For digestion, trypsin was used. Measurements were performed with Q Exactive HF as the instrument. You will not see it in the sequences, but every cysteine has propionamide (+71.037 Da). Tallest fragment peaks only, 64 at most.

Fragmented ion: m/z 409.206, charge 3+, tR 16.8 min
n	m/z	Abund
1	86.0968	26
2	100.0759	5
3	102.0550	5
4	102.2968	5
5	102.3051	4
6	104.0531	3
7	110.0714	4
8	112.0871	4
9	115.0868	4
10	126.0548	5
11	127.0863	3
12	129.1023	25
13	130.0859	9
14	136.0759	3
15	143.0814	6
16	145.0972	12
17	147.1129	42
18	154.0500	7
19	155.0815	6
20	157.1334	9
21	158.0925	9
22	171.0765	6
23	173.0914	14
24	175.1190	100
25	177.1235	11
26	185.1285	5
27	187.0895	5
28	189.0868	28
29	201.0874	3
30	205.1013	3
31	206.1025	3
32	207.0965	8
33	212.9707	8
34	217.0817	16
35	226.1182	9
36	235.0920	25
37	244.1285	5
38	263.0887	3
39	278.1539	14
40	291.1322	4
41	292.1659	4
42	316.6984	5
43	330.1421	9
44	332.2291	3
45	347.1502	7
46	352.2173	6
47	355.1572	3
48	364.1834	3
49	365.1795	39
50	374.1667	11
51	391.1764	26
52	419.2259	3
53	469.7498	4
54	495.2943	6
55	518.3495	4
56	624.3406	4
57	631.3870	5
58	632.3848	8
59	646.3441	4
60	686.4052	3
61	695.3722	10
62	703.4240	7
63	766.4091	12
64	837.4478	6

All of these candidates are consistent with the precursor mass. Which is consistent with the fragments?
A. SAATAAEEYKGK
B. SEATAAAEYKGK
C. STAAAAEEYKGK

It's B: SEATAAAEYKGK. Number of matched b and y ions: 4 for A, 10 for B and 5 for C.

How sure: 99%
Assigned peaks:
  102.06 imm E
  129.10 y1-H2O
  130.09 y1-NH3
  136.08 imm Y
  147.11 y1
  189.09 a2
  217.08 b2
  226.12 int ATA-H2O
  244.13 int ATA
  332.23 y3
  419.23 y8++
  469.75 y9++
  495.29 y4
  624.34 y5
  695.37 y6
  766.41 y7
  837.45 y8